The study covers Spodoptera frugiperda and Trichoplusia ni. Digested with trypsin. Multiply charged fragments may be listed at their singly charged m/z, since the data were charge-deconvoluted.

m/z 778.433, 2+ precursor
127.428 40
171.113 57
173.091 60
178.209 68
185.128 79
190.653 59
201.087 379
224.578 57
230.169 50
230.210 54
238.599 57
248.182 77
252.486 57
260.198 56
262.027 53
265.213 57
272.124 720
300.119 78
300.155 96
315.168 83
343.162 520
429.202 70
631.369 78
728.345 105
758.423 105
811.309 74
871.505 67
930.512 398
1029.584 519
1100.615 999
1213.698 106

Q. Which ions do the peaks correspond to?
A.
171.113	internal AV
173.091	a2
185.128	internal AI
201.087	b2
260.198	y2
272.124	b3
300.155	internal AVE
315.168	a4
343.162	b4
429.202	internal EVAE
631.369	y5
930.512	y8
1029.584	y9
1100.615	y10
1213.698	y11

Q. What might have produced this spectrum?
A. AEAAIAVEVAEEILK
Conf.: near certain, 99%

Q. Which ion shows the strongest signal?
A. The peak at m/z 1100.615 is assigned to y10, which represents the last 10 residues (AVEVAEEILK), charge 1+.

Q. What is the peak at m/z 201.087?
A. m/z 201.087 represents b2, namely the first 2 residues (AE), charge 1+.

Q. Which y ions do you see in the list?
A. y2, y5, y8, y9, y10 and y11.